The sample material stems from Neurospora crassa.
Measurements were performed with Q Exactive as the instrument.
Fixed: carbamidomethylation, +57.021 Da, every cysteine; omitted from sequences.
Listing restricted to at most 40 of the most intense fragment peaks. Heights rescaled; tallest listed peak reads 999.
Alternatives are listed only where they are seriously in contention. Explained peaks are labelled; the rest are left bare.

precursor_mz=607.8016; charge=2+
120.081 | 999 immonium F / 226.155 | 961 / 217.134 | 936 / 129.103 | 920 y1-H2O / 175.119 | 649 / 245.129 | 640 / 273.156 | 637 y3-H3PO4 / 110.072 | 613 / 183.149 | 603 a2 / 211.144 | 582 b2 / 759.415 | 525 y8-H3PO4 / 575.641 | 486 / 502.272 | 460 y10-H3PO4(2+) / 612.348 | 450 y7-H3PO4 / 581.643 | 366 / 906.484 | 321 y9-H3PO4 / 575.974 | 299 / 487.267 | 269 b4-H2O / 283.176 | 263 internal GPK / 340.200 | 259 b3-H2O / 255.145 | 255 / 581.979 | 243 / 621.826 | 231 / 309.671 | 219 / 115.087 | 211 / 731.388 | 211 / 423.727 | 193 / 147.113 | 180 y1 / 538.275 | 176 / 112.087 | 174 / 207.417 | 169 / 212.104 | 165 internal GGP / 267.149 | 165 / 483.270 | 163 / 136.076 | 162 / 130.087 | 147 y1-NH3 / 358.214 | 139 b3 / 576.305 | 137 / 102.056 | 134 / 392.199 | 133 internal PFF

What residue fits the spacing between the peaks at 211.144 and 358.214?
Gap: 147.070 | Match: phenylalanine (F) | Residue mass: 147.068

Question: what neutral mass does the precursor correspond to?
Multiplying (m/z − 1.00728) by 2 gives a neutral mass of 1213.589 Da.

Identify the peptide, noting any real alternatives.
LPFFGGPKS(ph)GK 99%

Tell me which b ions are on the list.
b2 and b3.

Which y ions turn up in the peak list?
y1.

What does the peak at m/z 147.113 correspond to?
m/z 147.113 = y1; the last residue (K), charge 1+.